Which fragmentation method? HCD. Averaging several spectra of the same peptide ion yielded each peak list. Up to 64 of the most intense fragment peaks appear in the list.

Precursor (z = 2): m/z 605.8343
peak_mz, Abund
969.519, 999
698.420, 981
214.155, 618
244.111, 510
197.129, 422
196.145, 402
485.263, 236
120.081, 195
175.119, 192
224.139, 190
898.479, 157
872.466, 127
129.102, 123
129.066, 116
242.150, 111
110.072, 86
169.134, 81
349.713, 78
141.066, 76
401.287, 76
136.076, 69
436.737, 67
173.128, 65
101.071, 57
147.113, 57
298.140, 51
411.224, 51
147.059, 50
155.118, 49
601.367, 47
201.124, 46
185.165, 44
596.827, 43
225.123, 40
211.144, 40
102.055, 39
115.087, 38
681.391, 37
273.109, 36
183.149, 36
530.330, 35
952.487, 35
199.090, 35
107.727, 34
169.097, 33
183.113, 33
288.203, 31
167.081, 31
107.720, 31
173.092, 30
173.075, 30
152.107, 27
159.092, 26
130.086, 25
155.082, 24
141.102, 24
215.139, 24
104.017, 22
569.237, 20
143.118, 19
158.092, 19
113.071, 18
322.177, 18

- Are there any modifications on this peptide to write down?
  Yes, this peptide carries propionamide on C4.

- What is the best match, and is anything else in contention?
  QLPC[Propionamide]PAELLR
Probability: 99%

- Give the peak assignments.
  175.12 is y1, 288.20 is y2, 401.29 is y3, 530.33 is y4, 601.37 is y5, 698.42 is y6, 349.71 is y6^2, 872.47 is y7, 436.74 is y7^2, 969.52 is y8, 485.26 is y8^2, 242.15 is b2, 158.09 is y1-NH3, 681.39 is y6-NH3, 952.49 is y8-NH3, 224.14 is b2-H2O, 225.12 is b2-NH3, 322.18 is b3-NH3, 101.07 is a1, 214.16 is a2, 596.83 is prec-H2O^2, 141.10 is int(PA-CO), 169.10 is int(PA), 183.15 is int(LP-CO), 211.14 is int(LP), 298.14 is int(PAE), 411.22 is int(PAEL), 569.24 is int(PC[Propionamide]PAE), 102.06 is imm E

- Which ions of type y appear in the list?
  y1, y2, y3, y4, y5, y6, y7 and y8.

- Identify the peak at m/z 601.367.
  That's y5 at m/z 601.367, in other words the last 5 residues (AELLR), charge 1+.

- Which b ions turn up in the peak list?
  b2.

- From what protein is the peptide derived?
  Tryptophanase (tnaA, P0A853), residues 410 to 419.